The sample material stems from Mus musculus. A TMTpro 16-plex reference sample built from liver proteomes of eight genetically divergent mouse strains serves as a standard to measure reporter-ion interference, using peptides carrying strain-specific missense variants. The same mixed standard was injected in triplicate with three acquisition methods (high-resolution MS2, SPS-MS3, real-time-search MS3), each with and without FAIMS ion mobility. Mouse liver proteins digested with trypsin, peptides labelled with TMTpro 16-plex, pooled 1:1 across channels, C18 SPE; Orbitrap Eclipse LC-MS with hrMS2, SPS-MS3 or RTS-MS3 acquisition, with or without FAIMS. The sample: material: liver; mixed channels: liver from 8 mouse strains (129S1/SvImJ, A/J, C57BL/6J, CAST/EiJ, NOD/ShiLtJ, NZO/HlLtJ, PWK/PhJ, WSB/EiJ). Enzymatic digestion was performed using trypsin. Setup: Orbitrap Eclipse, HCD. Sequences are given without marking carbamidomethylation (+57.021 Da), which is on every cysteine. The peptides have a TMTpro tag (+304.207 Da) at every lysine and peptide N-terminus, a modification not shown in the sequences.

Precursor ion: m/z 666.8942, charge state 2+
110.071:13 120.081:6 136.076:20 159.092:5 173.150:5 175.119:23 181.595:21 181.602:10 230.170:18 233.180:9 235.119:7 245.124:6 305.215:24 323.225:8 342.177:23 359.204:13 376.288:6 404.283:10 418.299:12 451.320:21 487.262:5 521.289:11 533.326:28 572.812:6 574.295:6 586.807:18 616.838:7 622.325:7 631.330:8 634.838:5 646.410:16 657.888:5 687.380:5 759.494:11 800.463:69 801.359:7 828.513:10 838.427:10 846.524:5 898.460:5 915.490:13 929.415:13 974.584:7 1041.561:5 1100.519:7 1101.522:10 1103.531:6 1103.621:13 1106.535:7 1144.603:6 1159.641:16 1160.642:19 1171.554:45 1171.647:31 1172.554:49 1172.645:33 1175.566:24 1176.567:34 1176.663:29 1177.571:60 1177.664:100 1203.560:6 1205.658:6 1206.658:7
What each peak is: 175.12 [y1 +R], 359.20 [y3 +PS], 487.26 [y4 +Q], 574.30 [y5 +S], 687.38 [y6 +L], 800.46 [y7 +L], 915.49 [y8 +D], 418.30 [b1 +L], 533.33 [b2 +D], 646.41 [b3 +L], 759.49 [b4 +L], 846.52 [b5 +S], 974.58 [b6 +Q], 245.12 [y2-NH3], 342.18 [y3-NH3], 898.46 [y8-NH3], 828.51 [b5-H2O], 657.89 [precursor-H2O^2], 305.22 [tag ion]
Peptide call: LDLLSQPSR
Confidence in the match: firm
Could also be: none found
Modifications: only the fixed ones | Error: +0.4 ppm | Backbone bonds with an ion: 7 of 8 | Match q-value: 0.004 | Neutral mass: 1331.774 Da | Cleavage: one end was not made by the enzyme